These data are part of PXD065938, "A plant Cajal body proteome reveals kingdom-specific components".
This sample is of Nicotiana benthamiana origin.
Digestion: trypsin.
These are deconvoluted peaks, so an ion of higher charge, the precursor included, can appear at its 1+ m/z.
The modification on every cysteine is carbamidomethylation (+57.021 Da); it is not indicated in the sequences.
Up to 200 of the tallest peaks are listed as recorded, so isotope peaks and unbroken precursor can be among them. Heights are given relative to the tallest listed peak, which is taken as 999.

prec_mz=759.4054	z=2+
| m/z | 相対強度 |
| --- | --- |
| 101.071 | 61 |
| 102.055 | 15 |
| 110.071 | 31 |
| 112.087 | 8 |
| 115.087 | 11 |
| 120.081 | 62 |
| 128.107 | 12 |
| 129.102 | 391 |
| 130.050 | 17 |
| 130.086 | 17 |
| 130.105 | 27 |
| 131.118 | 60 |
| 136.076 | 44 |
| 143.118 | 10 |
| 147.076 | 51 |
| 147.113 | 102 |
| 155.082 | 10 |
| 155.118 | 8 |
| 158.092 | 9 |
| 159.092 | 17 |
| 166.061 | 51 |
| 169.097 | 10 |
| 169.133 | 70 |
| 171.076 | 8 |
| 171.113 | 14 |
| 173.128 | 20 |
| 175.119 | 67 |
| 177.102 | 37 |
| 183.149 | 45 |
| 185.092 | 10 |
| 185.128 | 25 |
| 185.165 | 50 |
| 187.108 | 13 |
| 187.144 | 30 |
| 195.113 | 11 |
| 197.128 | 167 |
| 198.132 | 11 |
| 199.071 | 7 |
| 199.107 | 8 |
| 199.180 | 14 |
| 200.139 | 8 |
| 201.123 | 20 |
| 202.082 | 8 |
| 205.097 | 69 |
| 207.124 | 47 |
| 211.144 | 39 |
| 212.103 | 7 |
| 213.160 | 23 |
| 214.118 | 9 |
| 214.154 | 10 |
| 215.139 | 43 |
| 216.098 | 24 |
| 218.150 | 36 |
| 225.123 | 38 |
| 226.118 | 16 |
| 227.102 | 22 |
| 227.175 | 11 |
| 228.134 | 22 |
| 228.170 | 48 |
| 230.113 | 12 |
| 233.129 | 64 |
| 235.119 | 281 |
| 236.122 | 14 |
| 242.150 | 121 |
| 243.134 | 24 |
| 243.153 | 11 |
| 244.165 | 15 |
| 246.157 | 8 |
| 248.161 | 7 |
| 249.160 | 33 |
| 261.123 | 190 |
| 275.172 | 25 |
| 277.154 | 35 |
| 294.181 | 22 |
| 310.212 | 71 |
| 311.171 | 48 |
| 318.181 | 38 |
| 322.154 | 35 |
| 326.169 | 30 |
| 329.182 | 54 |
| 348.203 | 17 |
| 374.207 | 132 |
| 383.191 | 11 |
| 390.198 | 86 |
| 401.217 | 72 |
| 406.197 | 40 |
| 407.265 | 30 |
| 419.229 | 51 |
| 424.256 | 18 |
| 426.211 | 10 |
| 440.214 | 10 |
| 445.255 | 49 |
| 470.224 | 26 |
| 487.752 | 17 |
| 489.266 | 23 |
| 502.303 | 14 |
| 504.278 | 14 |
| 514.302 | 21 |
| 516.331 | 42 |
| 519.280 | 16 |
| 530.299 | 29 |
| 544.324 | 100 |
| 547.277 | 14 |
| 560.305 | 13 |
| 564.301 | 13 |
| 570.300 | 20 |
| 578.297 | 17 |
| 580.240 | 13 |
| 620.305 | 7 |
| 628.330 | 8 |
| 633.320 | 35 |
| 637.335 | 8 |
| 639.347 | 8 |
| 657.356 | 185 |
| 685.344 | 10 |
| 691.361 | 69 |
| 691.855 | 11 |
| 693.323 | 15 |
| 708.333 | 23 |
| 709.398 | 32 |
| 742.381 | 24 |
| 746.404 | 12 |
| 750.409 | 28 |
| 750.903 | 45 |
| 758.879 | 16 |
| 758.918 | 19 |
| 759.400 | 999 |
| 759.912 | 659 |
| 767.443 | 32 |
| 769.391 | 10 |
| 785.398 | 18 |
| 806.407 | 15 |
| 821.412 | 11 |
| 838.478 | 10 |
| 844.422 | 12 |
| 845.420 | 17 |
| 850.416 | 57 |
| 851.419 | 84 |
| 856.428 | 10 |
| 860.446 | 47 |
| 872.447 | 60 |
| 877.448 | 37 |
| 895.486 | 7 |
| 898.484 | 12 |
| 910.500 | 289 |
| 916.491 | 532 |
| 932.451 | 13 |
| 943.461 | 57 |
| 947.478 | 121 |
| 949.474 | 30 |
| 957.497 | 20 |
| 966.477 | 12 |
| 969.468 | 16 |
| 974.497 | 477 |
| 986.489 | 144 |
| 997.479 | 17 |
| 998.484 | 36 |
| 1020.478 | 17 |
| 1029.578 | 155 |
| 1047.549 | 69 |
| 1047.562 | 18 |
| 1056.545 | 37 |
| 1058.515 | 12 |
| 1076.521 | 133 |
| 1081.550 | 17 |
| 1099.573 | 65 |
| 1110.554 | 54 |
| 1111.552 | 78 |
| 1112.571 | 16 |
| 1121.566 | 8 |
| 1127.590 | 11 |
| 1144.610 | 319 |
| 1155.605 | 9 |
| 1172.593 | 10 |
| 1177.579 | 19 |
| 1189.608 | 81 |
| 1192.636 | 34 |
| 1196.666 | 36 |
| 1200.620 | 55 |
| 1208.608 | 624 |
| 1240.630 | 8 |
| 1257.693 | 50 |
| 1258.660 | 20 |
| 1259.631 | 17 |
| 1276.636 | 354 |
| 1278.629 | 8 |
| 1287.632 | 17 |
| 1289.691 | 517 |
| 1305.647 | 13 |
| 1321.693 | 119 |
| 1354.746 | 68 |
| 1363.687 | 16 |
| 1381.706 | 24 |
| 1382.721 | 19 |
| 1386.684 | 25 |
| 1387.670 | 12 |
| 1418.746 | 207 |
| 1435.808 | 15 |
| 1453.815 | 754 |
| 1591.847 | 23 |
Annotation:
y1	175.119
y2	322.154
y4	580.240
y5	693.323
y6	806.407
y7	877.448
y8	974.497
y8²⁺	487.752
y9	1111.552
y10	1208.608
y11	1321.693
y12	1418.746
b2	197.128
b3	310.212
b4	407.265
b5	544.324
b11	1196.666
y1-NH3	158.092
y8-CH4SO	910.500
y9-CH4SO	1047.562
y9-H2O²⁺	547.277
y10-CH4SO	1144.610
y11-CH4SO	1257.693
y12-CH4SO	1354.746
a2	169.133
a5	516.331
p-H2O²⁺	750.409
p-NH3²⁺	750.903
int(LPH)	348.203
int(PLPH)	445.255
imm. E	102.055
imm. H	110.071
imm. R-NH3	112.087
b2 iso1	198.132
Top candidate: VPLPHPALLEEM(+15.99)R
Estimated confidence: 0.90
Modifications: oxidation on M12 | Monoisotopic mass: 1516.8072 Da | Intensity explained: 25% | Backbone bonds with an ion: 11 of 12 | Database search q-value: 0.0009 | Observed mass: 1516.796 Da